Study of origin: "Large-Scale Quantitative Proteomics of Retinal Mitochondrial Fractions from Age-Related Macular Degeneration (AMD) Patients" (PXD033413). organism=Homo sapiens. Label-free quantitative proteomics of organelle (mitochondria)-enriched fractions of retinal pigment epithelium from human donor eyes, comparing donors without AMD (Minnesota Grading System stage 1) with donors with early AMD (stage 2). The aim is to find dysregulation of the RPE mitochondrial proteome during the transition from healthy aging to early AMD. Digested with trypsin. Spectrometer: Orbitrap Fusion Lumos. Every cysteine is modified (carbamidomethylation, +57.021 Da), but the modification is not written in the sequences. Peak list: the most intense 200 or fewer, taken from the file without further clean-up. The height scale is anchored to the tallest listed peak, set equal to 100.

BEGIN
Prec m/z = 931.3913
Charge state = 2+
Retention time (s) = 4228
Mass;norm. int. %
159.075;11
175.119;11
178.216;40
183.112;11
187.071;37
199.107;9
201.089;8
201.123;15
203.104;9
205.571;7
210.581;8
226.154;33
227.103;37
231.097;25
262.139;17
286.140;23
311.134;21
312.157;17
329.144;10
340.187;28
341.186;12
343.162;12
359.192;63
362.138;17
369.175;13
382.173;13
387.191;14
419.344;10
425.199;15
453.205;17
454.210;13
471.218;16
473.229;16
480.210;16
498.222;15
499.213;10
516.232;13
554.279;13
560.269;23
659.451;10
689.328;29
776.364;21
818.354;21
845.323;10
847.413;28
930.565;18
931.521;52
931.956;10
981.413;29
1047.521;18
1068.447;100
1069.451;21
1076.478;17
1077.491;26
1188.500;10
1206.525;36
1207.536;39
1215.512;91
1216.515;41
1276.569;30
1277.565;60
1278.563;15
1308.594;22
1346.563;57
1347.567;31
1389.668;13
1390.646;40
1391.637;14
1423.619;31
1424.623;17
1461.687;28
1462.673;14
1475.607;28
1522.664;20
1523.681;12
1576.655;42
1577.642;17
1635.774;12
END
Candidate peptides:
1) GEVTEMFSYEESNPKD - 99%
Chemical formula: C79H116N18O32S; Monoisotopic mass: 1860.7724 Da; Error: -2.3 ppm; Cleavages seen: 12 of 15; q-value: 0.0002; Protein: Signal peptide peptidase (HM13, Q8TCT9); Position in protein: 338-353; Specificity: one end was not made by the enzyme; Order taken from the database: G1-E2, K15-D16
What each peak is: a2 at 159.075, internal VT-H2O at 183.112, b2 at 187.071, internal VT at 201.123, internal TE-CO at 203.104, internal PK at 226.154, internal TE at 231.097, y2 at 262.139, b3 at 286.140, y3-H2O at 341.186, y3 at 359.192, internal TEM at 362.138, b4-H2O at 369.175, b4 at 387.191, y4 at 473.229, b5-H2O at 498.222, b5 at 516.232, y5 at 560.269, y7 at 818.354, y8 at 981.413, y9 at 1068.447, y9 13C at 1069.451, y10 at 1215.512, y10 13C at 1216.515, y11 at 1346.563, y11 13C at 1347.567, y12 at 1475.607, y13 at 1576.655